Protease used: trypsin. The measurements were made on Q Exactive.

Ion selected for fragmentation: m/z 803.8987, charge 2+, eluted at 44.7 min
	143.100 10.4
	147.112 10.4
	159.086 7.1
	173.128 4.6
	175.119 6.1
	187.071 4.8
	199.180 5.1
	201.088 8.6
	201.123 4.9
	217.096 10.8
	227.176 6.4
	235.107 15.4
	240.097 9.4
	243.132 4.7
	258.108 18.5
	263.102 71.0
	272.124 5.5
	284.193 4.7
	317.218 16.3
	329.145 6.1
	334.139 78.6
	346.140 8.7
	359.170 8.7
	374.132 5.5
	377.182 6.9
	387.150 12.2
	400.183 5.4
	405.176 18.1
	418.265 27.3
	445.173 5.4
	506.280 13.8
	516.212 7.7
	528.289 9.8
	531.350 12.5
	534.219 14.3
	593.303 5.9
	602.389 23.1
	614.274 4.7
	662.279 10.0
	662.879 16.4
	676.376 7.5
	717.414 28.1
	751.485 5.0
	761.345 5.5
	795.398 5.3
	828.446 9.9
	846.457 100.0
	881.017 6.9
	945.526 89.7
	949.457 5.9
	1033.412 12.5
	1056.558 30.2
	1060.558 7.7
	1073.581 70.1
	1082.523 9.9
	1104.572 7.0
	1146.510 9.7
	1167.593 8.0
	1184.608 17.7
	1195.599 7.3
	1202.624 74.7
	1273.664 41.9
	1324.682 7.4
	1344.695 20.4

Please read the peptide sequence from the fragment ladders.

For the precursor at m/z 803.8987 in charge state 2+, the neutral mass is 1605.783 Da.

y ladder, read from the C-terminal end, beginning with water plus a proton (19.018):
y1 147.112: +128.094 = K
y3 317.218: +170.106 = a gap (could be A + V, or G + L/I, in either order)
y4 418.265: +101.047 = T
y5 531.350: +113.085 = L/I
y6 602.389: +71.039 = A
y7 717.414: +115.025 = D
y8 846.457: +129.043 = E
y9 945.526: +99.069 = V
y10 1073.581: +128.055 = Q
y11 1202.624: +129.043 = E
y12 1273.664: +71.040 = A
y13 1344.695: +71.031 = A
MH+ - last y ion: 262.10 = a gap (could be D + F, or M + M, in either order)

Start at 1.007 (a proton) and follow the b series from the N-terminus:
b2 263.102: +262.095 = a gap (could be D + F, or M + M, in either order)
b3 334.139: +71.037 = A
b4 405.176: +71.037 = A
b5 534.219: +129.043 = E
b6 662.279: +128.060 = Q
b7 761.345: +99.066 = V

Sequence with mass gaps: (262.095 Da)AAEQVEDALT(170.106 Da)K. I and L are not distinguished.

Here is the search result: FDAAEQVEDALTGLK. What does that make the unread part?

262.095 = FD (calculated 262.095)
170.106 = GL (calculated 170.106)
The peptide's calculated mass is 1605.789 Da.

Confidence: firm
Ions assigned:
ion	m/z
y1	147.112
int(DA)	187.071
int(AE)	201.088
a2	235.107
int(EQ-H2O)	240.097
int(EQ)	258.108
b2	263.102
int(AAE)	272.124
y3	317.218
int(AEQ)	329.145
b3	334.139
a4	377.182
int(DAAE)	387.150
int(AAEQ)	400.183
b4	405.176
y4	418.265
b5-H2O	516.212
y10-H2O^2+	528.289
y5	531.350
b5	534.219
y11-NH3^2+	593.303
y6	602.389
b6	662.279
y7	717.414
b7	761.345
y8-H2O	828.446
y8	846.457
y9	945.526
y10-NH3	1056.558
y10	1073.581
y11-H2O	1184.608
y11	1202.624
y12	1273.664
y13	1344.695